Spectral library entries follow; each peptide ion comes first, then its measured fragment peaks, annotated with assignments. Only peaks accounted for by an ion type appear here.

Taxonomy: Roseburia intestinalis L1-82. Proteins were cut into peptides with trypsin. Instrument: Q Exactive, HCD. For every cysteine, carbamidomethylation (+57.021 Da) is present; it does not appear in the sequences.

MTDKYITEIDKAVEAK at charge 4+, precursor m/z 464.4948
129.102; 10000 y(1)-H2O
130.086; 1886 y(1)-NH3
136.076; 2168 Imm-Y
143.118; 633 internal AV-CO
147.113; 2612 y(1)
171.113; 603 internal AV
187.144; 880 internal IT-CO
189.087; 646 internal TD-CO
197.128; 1885 internal IT-H2O
200.139; 789 y(2)-H2O
201.123; 784 y(2)-NH3
203.102; 1519 internal TE-CO
205.100; 1357 a(2)
215.139; 1559 internal IT
217.082; 827 internal TD
218.150; 5708 y(2)
231.097; 2281 internal TE
233.095; 657 b(2)
244.129; 2169 internal DK
249.159; 1924 internal YI-CO
277.154; 847 internal YI
300.156; 606 internal AVE
323.199; 628 y(6)(2+)
327.165; 645 internal TDK-H2O
329.181; 1428 y(3)-H2O
345.177; 681 internal TDK
347.192; 1144 y(3)
407.193; 532 internal DKY
428.251; 634 y(4)-H2O
437.256; 1039 y(8)(2+)
446.261; 1426 y(4)
492.771; 730 y(9)-H2O(2+)
501.777; 600 y(9)(2+)
508.240; 1289 internal TDKY
517.298; 2206 y(5)
552.301; 2114 y(10)(2+)
575.314; 798 y(15)(3+)
608.842; 809 y(11)(2+)
639.280; 1147 b(5)
645.392; 1447 y(6)
690.374; 999 y(12)(2+)
760.419; 2246 y(7)
873.504; 1230 y(8)
1002.544; 573 y(9)
1103.594; 1245 y(10)
Chance of being right: 99%